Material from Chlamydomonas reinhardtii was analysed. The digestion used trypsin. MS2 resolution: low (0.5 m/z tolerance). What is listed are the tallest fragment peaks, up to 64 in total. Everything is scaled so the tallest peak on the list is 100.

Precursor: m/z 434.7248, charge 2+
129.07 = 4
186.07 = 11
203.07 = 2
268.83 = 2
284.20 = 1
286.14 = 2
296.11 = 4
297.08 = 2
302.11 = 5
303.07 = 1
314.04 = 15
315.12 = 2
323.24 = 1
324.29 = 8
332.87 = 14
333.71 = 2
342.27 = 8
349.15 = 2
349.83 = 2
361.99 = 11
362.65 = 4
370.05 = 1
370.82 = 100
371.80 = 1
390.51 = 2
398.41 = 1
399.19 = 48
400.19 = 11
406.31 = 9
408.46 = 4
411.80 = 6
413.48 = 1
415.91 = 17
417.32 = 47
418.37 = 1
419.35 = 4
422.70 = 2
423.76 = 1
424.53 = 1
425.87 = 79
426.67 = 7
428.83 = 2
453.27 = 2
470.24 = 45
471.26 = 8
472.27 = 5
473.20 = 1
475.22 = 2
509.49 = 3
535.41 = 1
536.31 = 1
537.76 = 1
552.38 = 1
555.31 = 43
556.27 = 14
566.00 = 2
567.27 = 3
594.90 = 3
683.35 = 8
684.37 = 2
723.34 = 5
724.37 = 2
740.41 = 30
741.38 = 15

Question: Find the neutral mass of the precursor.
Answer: 867.435 Da [(m/z − 1.00728) × 2].

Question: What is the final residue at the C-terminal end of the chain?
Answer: That is tryptophan (W).

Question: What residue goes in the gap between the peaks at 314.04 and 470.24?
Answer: Spacing 156.20 -> arginine (R), residue mass 156.10.

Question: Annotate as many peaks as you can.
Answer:
129.07  b2+
186.07  b3+
296.11  b4-H2O+
302.11  y2+
314.04  b4+
332.87  b7++
342.27  y5++
370.82  y6++
399.19  y3+
400.19  y3+ isotope
406.31  y7++
425.87  prec-H2O++
453.27  b5-NH3+
470.24  b5+
471.26  b5+ isotope
555.31  y4+
556.27  y4+ isotope
567.27  b6+
683.35  y5+
684.37  y5+ isotope
723.34  y6-NH3+
724.37  y6-NH3+ isotope
740.41  y6+
741.38  y6+ isotope

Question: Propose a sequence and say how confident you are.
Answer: GAGQRPPW
Confidence: 99%

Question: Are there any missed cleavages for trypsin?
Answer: Missed cleavages: none.

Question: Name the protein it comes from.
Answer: Fructose-1,6-bisphosphatase class II (A0A499Q5H8), residues 437 to 444; it is shared, with other genes numbering 1.